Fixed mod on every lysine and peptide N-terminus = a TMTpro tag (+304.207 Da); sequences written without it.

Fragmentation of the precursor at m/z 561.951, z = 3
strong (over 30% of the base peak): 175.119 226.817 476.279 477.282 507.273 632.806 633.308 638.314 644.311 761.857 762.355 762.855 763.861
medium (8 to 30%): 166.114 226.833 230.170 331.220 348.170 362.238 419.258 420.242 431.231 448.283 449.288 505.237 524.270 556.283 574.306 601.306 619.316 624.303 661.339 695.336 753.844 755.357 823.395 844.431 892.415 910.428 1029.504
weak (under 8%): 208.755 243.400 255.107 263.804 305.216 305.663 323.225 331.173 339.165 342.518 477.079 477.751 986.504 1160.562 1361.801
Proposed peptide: DSMGQSLSGGERR
Chance of being right: 99%
Mods: only the fixed ones; Molecular formula: C60[13C]7H115N21[15N]2O25S; Monoisotopic mass: 1682.8331 Da; Explained intensity: 44%; Bonds covered: 10 of 12
Fragment ions: 175.119 [y1], 331.220 [y2], 166.114 [y2++], 574.306 [y5], 661.339 [y6], 331.173 [y6++], 431.231 [y8++], 632.806 [y12++], 420.242 [b1], 507.273 [b2], 638.314 [b3], 695.336 [b4], 823.395 [b5], 910.428 [b6], 644.311 [y6-NH3], 844.431 [y8-NH3], 1029.504 [y10-NH3], 892.415 [b6-H2O], 305.216 [intact tag], 633.308 [y12++ isotope]

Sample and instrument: The digestion used trypsin. Instrument: Orbitrap Fusion Lumos.